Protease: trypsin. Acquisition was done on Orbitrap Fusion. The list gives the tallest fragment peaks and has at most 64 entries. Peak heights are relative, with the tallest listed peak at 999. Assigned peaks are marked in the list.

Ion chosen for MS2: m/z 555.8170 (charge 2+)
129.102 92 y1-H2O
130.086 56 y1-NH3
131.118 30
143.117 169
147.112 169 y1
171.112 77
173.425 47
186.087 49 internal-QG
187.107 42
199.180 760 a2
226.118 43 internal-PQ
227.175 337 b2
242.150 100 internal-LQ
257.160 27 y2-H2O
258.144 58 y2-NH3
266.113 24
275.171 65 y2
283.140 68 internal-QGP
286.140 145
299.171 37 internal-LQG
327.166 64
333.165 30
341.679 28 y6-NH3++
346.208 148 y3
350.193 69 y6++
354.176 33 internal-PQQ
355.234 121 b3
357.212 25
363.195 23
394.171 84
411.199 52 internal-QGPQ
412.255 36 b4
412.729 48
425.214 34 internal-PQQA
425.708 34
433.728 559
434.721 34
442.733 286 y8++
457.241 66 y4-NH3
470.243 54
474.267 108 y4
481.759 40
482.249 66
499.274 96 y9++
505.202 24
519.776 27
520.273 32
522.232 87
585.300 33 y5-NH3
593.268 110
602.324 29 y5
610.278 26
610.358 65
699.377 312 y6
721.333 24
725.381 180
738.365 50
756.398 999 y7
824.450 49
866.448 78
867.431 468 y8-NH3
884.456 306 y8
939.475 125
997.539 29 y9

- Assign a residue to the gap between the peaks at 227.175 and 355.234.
  The step is 128.059; glutamine (Q) has residue mass 128.059 and matches it.

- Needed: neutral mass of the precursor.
  Taking the proton mass 1.00728 off the m/z and then multiplying by 2 gives 1109.619 Da.

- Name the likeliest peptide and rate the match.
  LLQGPQQAQK
Est. probability: 99%

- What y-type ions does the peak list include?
  y1, y2, y3, y4, y5, y6, y7, y8 and y9.

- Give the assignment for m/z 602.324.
  Peak at m/z 602.324, assigned y5: the last 5 residues (QQAQK), charge 1+.

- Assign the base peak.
  Ion: y7. m/z: 756.398. Corresponds to the last 7 residues (GPQQAQK), charge 1+.